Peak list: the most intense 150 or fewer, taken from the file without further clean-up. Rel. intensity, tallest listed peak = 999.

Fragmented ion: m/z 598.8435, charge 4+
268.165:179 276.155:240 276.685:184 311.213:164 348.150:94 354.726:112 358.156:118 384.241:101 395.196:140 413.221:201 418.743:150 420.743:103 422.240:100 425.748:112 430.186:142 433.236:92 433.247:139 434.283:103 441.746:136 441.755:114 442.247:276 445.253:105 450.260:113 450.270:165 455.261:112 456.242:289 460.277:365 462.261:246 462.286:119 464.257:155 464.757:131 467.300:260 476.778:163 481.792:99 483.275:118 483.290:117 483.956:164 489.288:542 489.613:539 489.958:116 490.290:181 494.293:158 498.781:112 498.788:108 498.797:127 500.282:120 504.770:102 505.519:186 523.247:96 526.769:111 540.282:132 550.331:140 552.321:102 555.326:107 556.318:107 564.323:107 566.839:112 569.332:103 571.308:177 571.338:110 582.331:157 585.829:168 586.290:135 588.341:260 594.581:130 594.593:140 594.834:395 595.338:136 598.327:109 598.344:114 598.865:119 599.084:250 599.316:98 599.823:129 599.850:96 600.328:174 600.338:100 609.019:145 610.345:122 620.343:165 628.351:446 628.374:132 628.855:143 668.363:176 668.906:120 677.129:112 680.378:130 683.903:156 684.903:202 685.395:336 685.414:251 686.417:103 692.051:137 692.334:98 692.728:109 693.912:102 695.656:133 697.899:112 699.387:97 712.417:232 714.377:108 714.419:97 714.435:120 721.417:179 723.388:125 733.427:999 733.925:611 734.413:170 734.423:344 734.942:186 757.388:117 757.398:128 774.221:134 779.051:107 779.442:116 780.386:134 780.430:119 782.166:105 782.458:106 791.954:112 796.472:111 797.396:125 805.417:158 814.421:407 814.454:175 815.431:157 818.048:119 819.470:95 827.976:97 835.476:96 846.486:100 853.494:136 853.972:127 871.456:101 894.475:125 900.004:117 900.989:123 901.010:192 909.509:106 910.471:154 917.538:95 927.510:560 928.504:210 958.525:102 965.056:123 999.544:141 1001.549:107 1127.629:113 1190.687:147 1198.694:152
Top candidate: NTLHKYGIPIGAKPTNVQLAKE
Reliability: confident
Competing matches: none found
Modified residues: none
Formula: C108H178N30O31
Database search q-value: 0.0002
Neutral mass: 2391.345 Da
Interpreted peaks:
ion	m/z
internal-GIP	268.165
y2	276.155
internal-NVQL	455.261
y4	460.277
b8++	464.257
b8++ iso1	464.757
internal-PIGAK	467.300
y14+++	489.288
y9++	500.282
internal-PTNVQ	540.282
y10-H2O++	555.326
y10++	564.323
b10++	569.332
y5-NH3	571.308
y5	588.341
p-NH3++++	594.581
y12++	628.351
y12++ iso1	628.855
y13++	684.903
y14++	733.427
y14++ iso1	733.925
y14++ iso2	734.423
b6	757.398
b7-NH3	797.396
b7	814.421
b7 iso1	815.431
y17++	900.004
b8-H2O	909.509
b8-NH3	910.471
b8	927.510
b18-NH3++	958.525
y9	999.544
y10	1127.629
y11	1198.694

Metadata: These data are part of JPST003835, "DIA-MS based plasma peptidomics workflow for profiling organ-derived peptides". Taxon: Mus musculus. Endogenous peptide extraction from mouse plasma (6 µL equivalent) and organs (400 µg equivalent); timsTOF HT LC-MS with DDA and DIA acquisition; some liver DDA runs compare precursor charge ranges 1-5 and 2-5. Sample details: material: liver; extract: endogenous peptide extract. Which protease was used? None; the peptides were measured undigested. The instrument in this experiment was timsTOF HT.